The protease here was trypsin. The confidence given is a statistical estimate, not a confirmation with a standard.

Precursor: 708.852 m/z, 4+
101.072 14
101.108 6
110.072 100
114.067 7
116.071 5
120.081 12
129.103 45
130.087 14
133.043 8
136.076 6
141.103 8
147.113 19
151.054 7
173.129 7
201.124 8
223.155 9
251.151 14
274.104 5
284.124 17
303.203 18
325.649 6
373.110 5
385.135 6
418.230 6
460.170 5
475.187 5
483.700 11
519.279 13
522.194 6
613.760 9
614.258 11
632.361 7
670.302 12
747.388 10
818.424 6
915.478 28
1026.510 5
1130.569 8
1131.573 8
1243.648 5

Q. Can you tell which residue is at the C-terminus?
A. The residue is lysine (K).

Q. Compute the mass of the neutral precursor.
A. 2831.379 Da, i.e. (m/z − 1.00728) × 4.

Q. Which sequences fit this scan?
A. KPGDDHSNDLM[+15.9949]LLHLSQPADITDGVK (99%)

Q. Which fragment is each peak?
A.
110.072: imm H
129.103: y1-H2O
915.478: y9
147.113: y1
303.203: y3
284.124: int(PAD)
251.151: int(LH)
130.087: y1-NH3
101.072: imm Q
519.279: y5
670.302: b12²⁺
483.700: b9²⁺
614.258: b11²⁺ isotope
747.388: y7
223.155: int(LH-CO)
613.760: b11²⁺
1131.573: y11 isotope
201.124: int(LS)
1130.569: y11
173.129: int(LS-CO)
632.361: y6
522.194: int(PGDDH)
418.230: y4
818.424: y8
385.135: int(PGDD)
101.108: a1
325.649: b6²⁺
1026.510: y10-NH3
475.187: b9-NH3²⁺
1243.648: y12
274.104: int(TDG)

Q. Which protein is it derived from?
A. Glandular kallikrein-7, submandibular/renal (Klk7, P36373), residues 112 to 137 (shared; other genes: 1).